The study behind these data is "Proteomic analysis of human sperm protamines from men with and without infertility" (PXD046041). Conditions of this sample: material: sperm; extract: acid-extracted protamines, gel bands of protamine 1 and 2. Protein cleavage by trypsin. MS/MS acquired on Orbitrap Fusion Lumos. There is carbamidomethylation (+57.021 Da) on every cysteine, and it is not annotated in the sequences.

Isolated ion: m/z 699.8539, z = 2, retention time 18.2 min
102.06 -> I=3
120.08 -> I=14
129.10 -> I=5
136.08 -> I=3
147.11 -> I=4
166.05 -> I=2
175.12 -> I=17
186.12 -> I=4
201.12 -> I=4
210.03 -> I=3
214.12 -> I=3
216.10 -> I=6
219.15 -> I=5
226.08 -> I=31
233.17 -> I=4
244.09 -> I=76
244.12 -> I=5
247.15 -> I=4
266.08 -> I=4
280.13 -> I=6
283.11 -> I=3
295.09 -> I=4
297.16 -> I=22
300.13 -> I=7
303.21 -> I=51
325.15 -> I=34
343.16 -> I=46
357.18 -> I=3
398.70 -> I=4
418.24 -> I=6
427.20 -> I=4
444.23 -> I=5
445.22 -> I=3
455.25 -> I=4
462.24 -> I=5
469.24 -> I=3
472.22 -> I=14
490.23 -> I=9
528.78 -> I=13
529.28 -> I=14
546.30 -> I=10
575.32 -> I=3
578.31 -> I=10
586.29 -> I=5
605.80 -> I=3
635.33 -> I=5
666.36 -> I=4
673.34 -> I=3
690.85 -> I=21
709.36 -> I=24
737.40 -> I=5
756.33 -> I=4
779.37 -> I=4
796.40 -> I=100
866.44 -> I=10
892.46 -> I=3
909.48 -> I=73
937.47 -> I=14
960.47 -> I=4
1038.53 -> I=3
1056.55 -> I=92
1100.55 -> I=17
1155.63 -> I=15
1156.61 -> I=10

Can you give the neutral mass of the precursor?
First m/z − 1.00728, then × 2: 1397.693 Da.

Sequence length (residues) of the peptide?
11 amino acid residues.

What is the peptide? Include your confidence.
ENVFLSYQDKR
How sure: confident
Also possible: n/a

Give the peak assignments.
* 175.12 = y1
* 303.21 = y2
* 418.24 = y3
* 546.30 = y4
* 709.36 = y5
* 796.40 = y6
* 398.70 = y6^2
* 909.48 = y7
* 455.25 = y7^2
* 1056.55 = y8
* 528.78 = y8^2
* 1155.63 = y9
* 578.31 = y9^2
* 635.33 = y10^2
* 244.09 = b2
* 343.16 = b3
* 490.23 = b4
* 529.28 = y4-NH3
* 779.37 = y6-NH3
* 892.46 = y7-NH3
* 1038.53 = y8-H2O
* 226.08 = b2-H2O
* 325.15 = b3-H2O
* 472.22 = b4-H2O
* 586.29 = b5-NH3
* 102.06 = a1
* 216.10 = a2
* 462.24 = a4
* 690.85 = precursor-H2O^2
* 186.12 = int. NV-CO
* 201.12 = int. LS
* 214.12 = int. NV
* 219.15 = int. VF-CO
* 247.15 = int. VF
* 120.08 = F immonium
* 136.08 = Y immonium

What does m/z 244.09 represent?
That's b2 at m/z 244.09, in other words the first 2 residues (EN), charge 1+.

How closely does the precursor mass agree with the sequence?
A theoretical m/z of 699.8542 puts the error at -0.5 ppm.

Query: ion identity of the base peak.
The peak at m/z 796.40 is assigned to y6, which represents the last 6 residues (SYQDKR), charge 1+.